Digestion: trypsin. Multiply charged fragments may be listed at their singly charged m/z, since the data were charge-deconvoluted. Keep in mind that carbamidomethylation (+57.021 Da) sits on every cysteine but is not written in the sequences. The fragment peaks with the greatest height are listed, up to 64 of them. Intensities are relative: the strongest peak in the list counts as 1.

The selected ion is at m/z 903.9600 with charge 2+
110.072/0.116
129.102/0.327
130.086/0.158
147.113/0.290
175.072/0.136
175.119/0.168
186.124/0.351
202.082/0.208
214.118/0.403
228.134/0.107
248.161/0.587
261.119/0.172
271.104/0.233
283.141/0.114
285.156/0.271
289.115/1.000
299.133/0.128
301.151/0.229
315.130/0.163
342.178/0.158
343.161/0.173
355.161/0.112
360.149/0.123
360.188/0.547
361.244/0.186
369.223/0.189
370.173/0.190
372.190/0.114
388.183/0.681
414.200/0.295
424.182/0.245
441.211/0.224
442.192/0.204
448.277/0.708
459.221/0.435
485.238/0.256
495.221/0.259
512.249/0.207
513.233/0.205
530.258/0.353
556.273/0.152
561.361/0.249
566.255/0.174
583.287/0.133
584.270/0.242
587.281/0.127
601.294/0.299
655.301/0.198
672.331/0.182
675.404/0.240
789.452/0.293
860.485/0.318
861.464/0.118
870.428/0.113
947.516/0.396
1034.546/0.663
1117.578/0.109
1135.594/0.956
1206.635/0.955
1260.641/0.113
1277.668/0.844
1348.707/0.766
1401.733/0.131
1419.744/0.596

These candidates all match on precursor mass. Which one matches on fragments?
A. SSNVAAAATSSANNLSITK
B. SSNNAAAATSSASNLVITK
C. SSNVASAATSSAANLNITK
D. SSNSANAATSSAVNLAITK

A, namely SSNVAAAATSSANNLSITK. Count of matched b and y ions: 22 for A, 5 for B, 9 for C and 5 for D.

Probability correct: 0.99
Fragment assignments:
147.113  y1
248.161  y2
361.244  y3
448.277  y4
561.361  y5
675.404  y6
789.452  y7
860.485  y8
947.516  y9
1034.546  y10
1135.594  y11
1206.635  y12
1277.668  y13
1348.707  y14
1419.744  y15
175.072  b2
289.115  b3
388.183  b4
459.221  b5
530.258  b6
601.294  b7
672.331  b8
129.102  y1-H2O
130.086  y1-NH3
1117.578  y11-H2O
1260.641  y13-NH3
1401.733  y15-H2O
271.104  b3-H2O
370.173  b4-H2O
441.211  b5-H2O
442.192  b5-NH3
512.249  b6-H2O
513.233  b6-NH3
583.287  b7-H2O
584.270  b7-NH3
655.301  b8-NH3
261.119  a3
360.188  a4
186.124  int(NV-CO)
202.082  int(SN)
214.118  int(NV)
228.134  int(NL)
283.141  int(SNV-H2O)
285.156  int(NVA)
301.151  int(SNV)
342.178  int(NNL)
360.149  int(SSAN)
372.190  int(SNVA)